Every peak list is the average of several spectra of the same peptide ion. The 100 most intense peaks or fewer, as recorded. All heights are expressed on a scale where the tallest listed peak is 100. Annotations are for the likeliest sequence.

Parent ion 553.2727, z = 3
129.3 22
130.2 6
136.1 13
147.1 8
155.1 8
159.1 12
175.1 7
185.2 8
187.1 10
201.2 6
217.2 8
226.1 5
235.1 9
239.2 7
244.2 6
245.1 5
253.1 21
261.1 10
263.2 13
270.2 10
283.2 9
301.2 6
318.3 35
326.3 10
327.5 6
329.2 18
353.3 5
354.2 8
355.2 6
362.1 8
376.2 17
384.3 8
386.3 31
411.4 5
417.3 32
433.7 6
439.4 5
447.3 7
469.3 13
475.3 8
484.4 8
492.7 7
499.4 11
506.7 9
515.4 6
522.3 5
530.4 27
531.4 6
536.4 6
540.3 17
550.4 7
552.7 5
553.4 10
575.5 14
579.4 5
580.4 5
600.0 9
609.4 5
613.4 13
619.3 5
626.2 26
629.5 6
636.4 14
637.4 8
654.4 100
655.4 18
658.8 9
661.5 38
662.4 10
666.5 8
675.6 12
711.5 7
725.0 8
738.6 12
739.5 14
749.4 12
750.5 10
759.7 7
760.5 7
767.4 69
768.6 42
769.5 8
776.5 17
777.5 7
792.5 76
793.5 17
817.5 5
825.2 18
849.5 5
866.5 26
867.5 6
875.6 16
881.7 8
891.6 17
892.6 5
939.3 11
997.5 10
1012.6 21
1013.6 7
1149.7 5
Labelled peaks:
- 147.1: y1 +K
- 261.1: y2 +N
- 318.3: y3 +G
- 417.3: y4 +V
- 530.4: y5 +L
- 661.5: y6 +M
- 792.5: y7 +M
- 891.6: y8 +V
- 253.1: b2 +DH
- 354.2: b3 +T
- 469.3: b4 +D
- 540.3: b5 +A
- 654.4: b6 +N
- 767.4: b7 +I
- 384.3: b7²⁺
- 866.5: b8 +V
- 433.7: b8²⁺
- 997.5: b9 +M
- 499.4: b9²⁺
- 522.3: b5-H2O
- 636.4: b6-H2O
- 749.4: b7-H2O
- 849.5: b8-NH3
- 326.3: a3
- 235.1: b4²⁺ or b2-H2O
- 531.4: y5+i
- 655.4: b6+i
- 662.4: y6+i
- 768.6: b7+i
- 793.5: y7+i
- 867.5: b8+i
- 892.6: y8+i
Assignment: DHTDANIVMMLVGNK
Reliability: confident, 99%
PTMs: none
Molecular formula: C69H116N20O23S2
Share of listed intensity explained: 51%
Bond coverage: 13 of 14

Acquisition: The analysed material came from Zea mays. Fragmentation technique: HCD. MS2 resolution: low (0.5 m/z tolerance).